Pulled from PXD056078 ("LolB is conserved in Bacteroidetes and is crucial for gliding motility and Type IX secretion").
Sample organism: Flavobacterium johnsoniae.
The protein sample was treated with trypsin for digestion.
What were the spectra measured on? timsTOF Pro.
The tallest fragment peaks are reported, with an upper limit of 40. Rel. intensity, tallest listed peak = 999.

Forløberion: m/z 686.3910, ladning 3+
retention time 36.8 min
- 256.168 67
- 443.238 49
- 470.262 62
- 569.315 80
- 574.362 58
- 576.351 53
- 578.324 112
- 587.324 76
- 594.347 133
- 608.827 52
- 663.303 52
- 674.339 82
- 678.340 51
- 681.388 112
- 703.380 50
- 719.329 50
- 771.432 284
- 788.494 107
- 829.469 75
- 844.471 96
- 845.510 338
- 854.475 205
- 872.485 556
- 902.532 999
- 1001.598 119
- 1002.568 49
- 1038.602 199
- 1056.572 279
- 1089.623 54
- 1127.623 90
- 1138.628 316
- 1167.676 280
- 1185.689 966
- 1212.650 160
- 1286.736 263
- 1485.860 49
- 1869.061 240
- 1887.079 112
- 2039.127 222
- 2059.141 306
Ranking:
1. GLGSSK[Carbamidomethyl]LATPSVGGTINIVTK | 30%
2. [Carbamidomethyl]-GLGSSKLATPSVGGTINIVTK | 5%
Measured neutral mass: 2056.151 Da
Matched peaks (first sequence):
574.362: y5
788.494: y7
845.510: y8
902.532: y9
1001.598: y10
1185.689: y12
1286.736: y13
1887.079: y19
587.324: b6
771.432: b8
872.485: b9
1056.572: b11
578.324: b12^2+
1212.650: b13
1167.676: y12-H2O
1869.061: y19-H2O
569.315: b6-H2O
854.475: b9-H2O
1138.628: b12-NH3